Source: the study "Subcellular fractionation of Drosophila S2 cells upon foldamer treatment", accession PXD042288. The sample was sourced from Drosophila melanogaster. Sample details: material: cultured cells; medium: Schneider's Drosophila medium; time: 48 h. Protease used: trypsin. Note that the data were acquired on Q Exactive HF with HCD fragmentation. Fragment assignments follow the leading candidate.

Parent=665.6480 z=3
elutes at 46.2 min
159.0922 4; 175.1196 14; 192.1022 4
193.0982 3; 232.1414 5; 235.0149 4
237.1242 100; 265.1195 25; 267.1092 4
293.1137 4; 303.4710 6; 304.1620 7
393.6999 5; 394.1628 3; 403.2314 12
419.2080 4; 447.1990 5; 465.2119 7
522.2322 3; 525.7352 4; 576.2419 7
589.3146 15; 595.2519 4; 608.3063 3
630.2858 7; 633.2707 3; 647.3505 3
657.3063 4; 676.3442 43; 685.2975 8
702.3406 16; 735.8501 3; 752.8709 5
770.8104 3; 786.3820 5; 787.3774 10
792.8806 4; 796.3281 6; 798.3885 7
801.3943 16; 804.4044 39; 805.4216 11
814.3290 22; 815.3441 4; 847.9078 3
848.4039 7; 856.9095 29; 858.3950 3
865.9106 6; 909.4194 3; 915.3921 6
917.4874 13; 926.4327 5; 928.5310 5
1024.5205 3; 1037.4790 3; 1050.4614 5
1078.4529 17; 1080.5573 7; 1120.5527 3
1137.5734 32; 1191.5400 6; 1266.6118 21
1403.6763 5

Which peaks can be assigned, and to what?
  159.0922 W immonium
  175.1196 y1+
  237.1242 a2+
  265.1195 b2+
  267.1092 HE internal
  293.1137 YE internal
  304.1620 y2+
  393.6999 y6-H2O++
  394.1628 b3+
  403.2314 y3+
  465.2119 EPTH internal
  522.2322 PTHEG internal
  589.3146 y4+
  676.3442 y5+
  685.2975 PTHEGY internal
  702.3406 y11++
  752.8709 y12++
  787.3774 y6-NH3+
  792.8806 y13-NH3++
  801.3943 y13++
  804.4044 y6+
  856.9095 y14-H2O++
  865.9106 y14++
  915.3921 b8+
  917.4874 y7+
  1050.4614 a9+
  1078.4529 b9+
  1080.5573 y8+
  1120.5527 y9-NH3+
  1137.5734 y9+
  1191.5400 b10+
  1266.6118 y10+
  1403.6763 y11+

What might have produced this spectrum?
TYEPTHEGYIQSWVER (0.99)

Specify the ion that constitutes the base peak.
For m/z 237.1242, the assignment is a2+: the first 2 residues (TY), charge 1+, minus CO.

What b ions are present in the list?
b2, b3, b8, b9 and b10.